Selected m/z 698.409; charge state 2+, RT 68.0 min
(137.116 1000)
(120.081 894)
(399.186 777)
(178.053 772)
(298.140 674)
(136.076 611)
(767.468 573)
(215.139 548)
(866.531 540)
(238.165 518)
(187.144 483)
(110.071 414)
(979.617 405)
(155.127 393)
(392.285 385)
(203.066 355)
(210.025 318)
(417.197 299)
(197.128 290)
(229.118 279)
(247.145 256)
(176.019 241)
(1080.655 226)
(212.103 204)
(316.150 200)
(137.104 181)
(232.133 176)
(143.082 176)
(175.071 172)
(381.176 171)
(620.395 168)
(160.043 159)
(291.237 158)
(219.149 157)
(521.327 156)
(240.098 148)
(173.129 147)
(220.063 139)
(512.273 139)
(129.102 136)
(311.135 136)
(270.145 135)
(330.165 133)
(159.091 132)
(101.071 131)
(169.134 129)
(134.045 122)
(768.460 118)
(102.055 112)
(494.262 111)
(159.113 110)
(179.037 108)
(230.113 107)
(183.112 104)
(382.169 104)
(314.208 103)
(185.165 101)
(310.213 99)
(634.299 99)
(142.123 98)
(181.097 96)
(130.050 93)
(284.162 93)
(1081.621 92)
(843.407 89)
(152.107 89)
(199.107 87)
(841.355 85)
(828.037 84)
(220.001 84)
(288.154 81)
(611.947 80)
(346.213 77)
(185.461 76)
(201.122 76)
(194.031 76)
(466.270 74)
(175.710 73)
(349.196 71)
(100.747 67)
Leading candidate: DSLTLVFVETK[+8.0142]K[+8.0142]
Probability correct: 99%
Modifications: a heavy SILAC label on K11 and a heavy SILAC label on K12
Intensity explained: 45%
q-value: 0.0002
Measured neutral mass: 1394.803 Da
Ions assigned: 155.13 is y1, 291.24 is y2, 392.29 is y3, 521.33 is y4, 620.40 is y5, 767.47 is y6, 866.53 is y7, 979.62 is y8, 1080.66 is y9, 203.07 is b2, 316.15 is b3, 417.20 is b4, 137.12 is y1-H2O, 298.14 is b3-H2O, 399.19 is b4-H2O, 512.27 is b5-H2O, 175.07 is a2, 288.15 is a3, 314.21 is int(TLV), 330.17 is int(VET), 346.21 is int(VFV), 102.06 is imm. E, 120.08 is imm. F

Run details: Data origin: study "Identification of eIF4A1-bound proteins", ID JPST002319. Sample origin: Homo sapiens. Recorded for this sample: strain: HEK293; material: cells; extract: streptavidin pulldown; silac mix: light naive cells vs heavy SBP-tagged eIF4A1-expressing cells. The enzyme used for digestion was trypsin. Mass spectrometer: Q Exactive.